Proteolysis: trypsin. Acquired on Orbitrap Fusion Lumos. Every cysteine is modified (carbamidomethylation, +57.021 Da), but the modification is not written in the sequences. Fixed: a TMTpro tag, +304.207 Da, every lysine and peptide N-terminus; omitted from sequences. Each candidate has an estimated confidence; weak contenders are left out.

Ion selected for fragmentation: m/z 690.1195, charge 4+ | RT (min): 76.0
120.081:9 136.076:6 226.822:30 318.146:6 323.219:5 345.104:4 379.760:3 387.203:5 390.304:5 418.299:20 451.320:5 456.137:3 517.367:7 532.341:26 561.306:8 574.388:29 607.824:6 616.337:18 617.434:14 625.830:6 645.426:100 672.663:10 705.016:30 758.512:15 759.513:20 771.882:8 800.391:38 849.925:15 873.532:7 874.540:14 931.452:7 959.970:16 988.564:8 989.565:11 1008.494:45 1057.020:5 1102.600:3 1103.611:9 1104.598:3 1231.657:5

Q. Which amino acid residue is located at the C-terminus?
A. R = arginine.

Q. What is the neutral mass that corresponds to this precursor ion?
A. (m/z − 1.00728) × 4 = 2756.449 Da.

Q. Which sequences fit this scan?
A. LVGAPPGYVGYEEGGYLTEAVRR, 0.99

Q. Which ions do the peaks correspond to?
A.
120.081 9 ?
136.076 6 imm Y
226.822 30 ?
318.146 6 int PGY
323.219 5 ?
345.104 4 ?
379.760 3 ?
387.203 5 ?
390.304 5 a1
418.299 20 b1
451.320 5 ?
456.137 3 ?
517.367 7 b2
532.341 26 ?
561.306 8 y10++
574.388 29 b3
607.824 6 ?
616.337 18 ?
617.434 14 a4
625.830 6 y11++
645.426 100 b4
672.663 10 y18+++
705.016 30 y19+++
758.512 15 ?
759.513 20 ?
771.882 8 y13++
800.391 38 y14++
849.925 15 y15++
873.532 7 ?
874.540 14 ?
931.452 7 y16++
959.970 16 y17++
988.564 8 ?
989.565 11 ?
1008.494 45 y18++
1057.020 5 y19++
1102.600 3 ?
1103.611 9 ?
1104.598 3 ?
1231.657 5 ?

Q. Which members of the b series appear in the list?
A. b1, b2, b3 and b4.

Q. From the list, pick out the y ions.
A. y10, y11, y13, y14, y15, y16, y17, y18 and y19.

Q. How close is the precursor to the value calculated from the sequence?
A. The computed m/z is 690.1187; the error is therefore +1.1 ppm.